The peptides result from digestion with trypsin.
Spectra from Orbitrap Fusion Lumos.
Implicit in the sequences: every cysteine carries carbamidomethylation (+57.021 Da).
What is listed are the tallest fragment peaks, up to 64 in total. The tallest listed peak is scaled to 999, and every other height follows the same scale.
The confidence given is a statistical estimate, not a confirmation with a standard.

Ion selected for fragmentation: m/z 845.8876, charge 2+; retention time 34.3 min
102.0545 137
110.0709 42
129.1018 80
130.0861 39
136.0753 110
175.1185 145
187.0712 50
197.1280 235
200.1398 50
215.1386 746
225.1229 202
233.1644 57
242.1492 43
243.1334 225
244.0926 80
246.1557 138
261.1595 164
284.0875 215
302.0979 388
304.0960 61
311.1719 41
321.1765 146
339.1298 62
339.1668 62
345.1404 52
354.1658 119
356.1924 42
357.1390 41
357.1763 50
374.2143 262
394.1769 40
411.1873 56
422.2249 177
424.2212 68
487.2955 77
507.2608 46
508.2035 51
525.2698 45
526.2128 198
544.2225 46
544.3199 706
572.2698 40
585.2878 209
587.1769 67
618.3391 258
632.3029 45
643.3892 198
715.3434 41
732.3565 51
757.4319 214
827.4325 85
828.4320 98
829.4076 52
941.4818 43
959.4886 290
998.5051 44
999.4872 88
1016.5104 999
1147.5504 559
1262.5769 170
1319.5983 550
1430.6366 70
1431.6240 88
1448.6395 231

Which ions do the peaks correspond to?
y1 at 175.1185, y2 at 246.1557, y3 at 374.2143, y4 at 487.2955, y5 at 544.3199, y6 at 643.3892, y7 at 757.4319, y9 at 959.4886, y10 at 1016.5104, y11 at 1147.5504, y12 at 1262.5769, y13 at 1319.5983, y14 at 1448.6395, b2 at 243.1334, b5 at 544.2225, y8-NH3 at 827.4325, y9-H2O at 941.4818, y10-H2O at 998.5051, y10-NH3 at 999.4872, y14-H2O at 1430.6366, y14-NH3 at 1431.6240, b2-H2O at 225.1229, b3-H2O at 354.1658, b4-H2O at 411.1873, b5-H2O at 526.2128, a1 at 102.0545, a2 at 215.1386, EG internal at 187.0712, LQ internal at 242.1492, EGD-H2O internal at 284.0875, EGD internal at 302.0979, GDM internal at 304.0960

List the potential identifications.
{"EIEGDMGDSNVGLQAR": 0.99}

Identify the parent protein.
Protein RecA (recA, A0A1P8JJU7), residues 161 to 176.

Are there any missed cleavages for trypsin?
Missed cleavages: none.